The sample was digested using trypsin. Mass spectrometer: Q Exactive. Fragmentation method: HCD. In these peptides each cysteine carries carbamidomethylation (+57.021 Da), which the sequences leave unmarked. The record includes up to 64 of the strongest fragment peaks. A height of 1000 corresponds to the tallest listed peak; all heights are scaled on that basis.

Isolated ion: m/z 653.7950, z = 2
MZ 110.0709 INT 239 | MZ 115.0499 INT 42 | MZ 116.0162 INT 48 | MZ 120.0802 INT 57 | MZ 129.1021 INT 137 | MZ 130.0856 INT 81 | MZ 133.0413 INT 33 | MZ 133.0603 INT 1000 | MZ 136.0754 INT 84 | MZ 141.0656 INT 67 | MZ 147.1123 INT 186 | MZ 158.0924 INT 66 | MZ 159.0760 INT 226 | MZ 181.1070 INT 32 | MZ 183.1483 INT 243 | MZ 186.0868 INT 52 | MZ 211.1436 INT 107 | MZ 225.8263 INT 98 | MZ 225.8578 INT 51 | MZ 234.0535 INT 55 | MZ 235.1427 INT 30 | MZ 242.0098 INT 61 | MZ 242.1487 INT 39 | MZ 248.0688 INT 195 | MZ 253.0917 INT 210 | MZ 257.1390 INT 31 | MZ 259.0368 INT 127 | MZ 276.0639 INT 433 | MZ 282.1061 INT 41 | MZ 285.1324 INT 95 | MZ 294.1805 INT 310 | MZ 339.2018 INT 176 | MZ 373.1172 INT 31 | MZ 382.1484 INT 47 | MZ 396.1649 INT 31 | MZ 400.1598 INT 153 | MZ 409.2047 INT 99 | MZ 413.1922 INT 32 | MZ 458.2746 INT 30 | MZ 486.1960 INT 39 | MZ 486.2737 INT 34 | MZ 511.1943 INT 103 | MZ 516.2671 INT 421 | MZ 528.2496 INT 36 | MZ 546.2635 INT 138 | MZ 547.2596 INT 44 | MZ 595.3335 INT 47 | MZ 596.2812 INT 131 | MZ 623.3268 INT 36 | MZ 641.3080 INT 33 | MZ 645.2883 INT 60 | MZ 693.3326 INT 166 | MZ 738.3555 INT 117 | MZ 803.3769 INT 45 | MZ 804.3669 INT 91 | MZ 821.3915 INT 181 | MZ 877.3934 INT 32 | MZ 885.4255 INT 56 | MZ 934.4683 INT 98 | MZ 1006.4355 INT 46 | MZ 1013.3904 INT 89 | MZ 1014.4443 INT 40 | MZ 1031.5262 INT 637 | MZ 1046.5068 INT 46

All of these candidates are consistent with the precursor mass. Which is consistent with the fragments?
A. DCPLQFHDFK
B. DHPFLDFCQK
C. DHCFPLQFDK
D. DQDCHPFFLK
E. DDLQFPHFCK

A
Count of matched b and y ions: 13 for A, 3 for B, 4 for C, 2 for D and 2 for E.

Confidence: 99%
Peak annotations:
* 147.1123 = y1
* 294.1805 = y2
* 409.2047 = y3
* 546.2635 = y4
* 693.3326 = y5
* 821.3915 = y6
* 934.4683 = y7
* 1031.5262 = y8
* 516.2671 = y8++
* 596.2812 = y9++
* 276.0639 = b2
* 373.1172 = b3
* 486.1960 = b4
* 129.1021 = y1-H2O
* 130.0856 = y1-NH3
* 528.2496 = y4-H2O
* 803.3769 = y6-H2O
* 804.3669 = y6-NH3
* 248.0688 = a2
* 645.2883 = p-NH3++
* 183.1483 = int(PL-CO)
* 211.1436 = int(PL)
* 242.1487 = int(LQ)
* 253.0917 = int(HD)
* 257.1390 = int(FH-CO)
* 285.1324 = int(FH)
* 339.2018 = int(PLQ)
* 400.1598 = int(FHD)
* 413.1922 = int(QFH)
* 623.3268 = int(PLQFH)
* 738.3555 = int(PLQFHD)
* 110.0709 = Imm-H
* 120.0802 = Imm-F
* 133.0413 = Imm-C(cam)